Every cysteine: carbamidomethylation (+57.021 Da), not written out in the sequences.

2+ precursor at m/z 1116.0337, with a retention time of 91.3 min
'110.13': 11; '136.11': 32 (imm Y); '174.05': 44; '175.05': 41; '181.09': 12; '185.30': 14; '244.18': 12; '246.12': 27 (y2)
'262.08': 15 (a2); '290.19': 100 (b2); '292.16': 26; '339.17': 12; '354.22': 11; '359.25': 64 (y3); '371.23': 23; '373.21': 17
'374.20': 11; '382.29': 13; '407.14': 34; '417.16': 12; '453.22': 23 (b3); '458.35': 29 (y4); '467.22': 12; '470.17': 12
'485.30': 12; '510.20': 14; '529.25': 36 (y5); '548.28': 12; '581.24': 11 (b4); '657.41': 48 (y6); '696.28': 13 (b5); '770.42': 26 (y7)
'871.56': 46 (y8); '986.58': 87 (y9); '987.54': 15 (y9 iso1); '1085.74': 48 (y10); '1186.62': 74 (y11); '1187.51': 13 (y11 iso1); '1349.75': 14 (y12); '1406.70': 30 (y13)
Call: AW(+31.99)YQDEGYTVDTIQAVLAR [85%]
Monoisotopic mass: 2230.0542 Da; Precursor error: -0.6 ppm; Share of listed intensity explained: 68%; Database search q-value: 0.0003; Measured neutral mass: 2230.053 Da; Order not shown by the fragments: A1-W2, A18-R19

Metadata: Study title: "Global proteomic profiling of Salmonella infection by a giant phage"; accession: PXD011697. Recorded for this sample: organism: Salmonella enterica serovar Typhimurium; material: cells; medium: M9CA medium with glucose. Enzyme: trypsin. The spectra were recorded on Orbitrap Fusion Lumos. Low-resolution MS/MS; allow 0.5 m/z on fragment masses.